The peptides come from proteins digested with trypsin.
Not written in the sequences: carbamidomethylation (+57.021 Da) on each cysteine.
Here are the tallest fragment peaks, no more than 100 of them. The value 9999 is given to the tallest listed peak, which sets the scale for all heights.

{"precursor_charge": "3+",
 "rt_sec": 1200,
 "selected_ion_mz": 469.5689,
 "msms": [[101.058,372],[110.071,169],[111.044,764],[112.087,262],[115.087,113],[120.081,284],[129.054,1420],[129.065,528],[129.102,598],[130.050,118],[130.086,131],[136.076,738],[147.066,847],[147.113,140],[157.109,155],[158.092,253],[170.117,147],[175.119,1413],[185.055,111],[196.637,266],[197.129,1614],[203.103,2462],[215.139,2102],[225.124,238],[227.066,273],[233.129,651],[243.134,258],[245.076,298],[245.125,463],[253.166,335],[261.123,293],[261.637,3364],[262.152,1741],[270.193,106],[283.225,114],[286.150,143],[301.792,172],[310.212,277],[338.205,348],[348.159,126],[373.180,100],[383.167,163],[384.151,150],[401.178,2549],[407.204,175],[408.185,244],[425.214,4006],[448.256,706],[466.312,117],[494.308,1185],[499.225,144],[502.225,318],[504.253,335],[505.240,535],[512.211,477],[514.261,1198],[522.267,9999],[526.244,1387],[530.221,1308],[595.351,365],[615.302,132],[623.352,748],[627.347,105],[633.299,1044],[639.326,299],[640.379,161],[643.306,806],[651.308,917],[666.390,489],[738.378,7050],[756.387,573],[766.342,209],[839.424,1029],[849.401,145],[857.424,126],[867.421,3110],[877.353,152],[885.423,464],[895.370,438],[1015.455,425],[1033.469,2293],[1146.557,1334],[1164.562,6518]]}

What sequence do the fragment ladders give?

Precursor m/z 469.5689 at 3+ works out to 1405.685 Da neutral mass.

We read the y series from the C-terminus, starting from water plus a proton (19.018):
y1 175.119: +156.101 = R
y2 262.152: +87.033 = S
y3 425.214: +163.062 = Y
y4 522.267: +97.053 = P
y5 651.308: +129.041 = E
y6 766.342: +115.034 = D
y7 895.370: +129.028 = E
y9 1164.562: +269.192 = a gap, perhaps L/I + R
Between the last y ion and the whole peptide (MH+): 242.13 = a gap, perhaps E + L/I, or K + N

b ladder, starting at 1.007 for a proton, read from the N-terminus:
b2 243.134: +242.127 = a gap, perhaps E + L/I, or K + N
b? 756.387: +513.253 = an open gap
b? 885.423: +129.036 = E

These steps get as far as [gap 242.127][gap 269.192]EDEPYSR, leaving the gaps open.

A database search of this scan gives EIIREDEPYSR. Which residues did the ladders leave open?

242.127: EI, 242.127 by calculation
269.192: IR, 269.185 by calculation
Peptide mass: 1405.684 Da (calculated).

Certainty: 99%
What each peak is: 112.087 Imm-R-17 | 136.076 Imm-Y | 157.109 y1-18 | 158.092 y1-17 | 175.119 y1 | 215.139 a2 | 225.124 b2-18 | 227.066 internal-ED-18 | 233.129 internal-PY-28 | 243.134 b2 | 245.076 internal-ED | 245.125 y2-17 | 261.123 internal-PY | 261.637 y4(2+) | 262.152 y2 | 270.193 internal-IR | 286.150 internal-RE | 338.205 b3-18 | 383.167 internal-RED-18 | 401.178 internal-RED | 407.204 y3-18 | 408.185 y3-17 | 425.214 y3 | 494.308 b4-18 | 504.253 y4-18 | 505.240 y4-17 | 514.261 internal-IRED | 522.267 y4 | 526.244 y8(2+) | 530.221 internal-REDE | 623.352 b5-18 | 633.299 y5-18 | 639.326 y10(2+) | 651.308 y5 | 738.378 b6-18 | 756.387 b6 | 766.342 y6 | 867.421 b7-18 | 885.423 b7 | 895.370 y7 | 1033.469 y8-18 | 1146.557 y9-18 | 1164.562 y9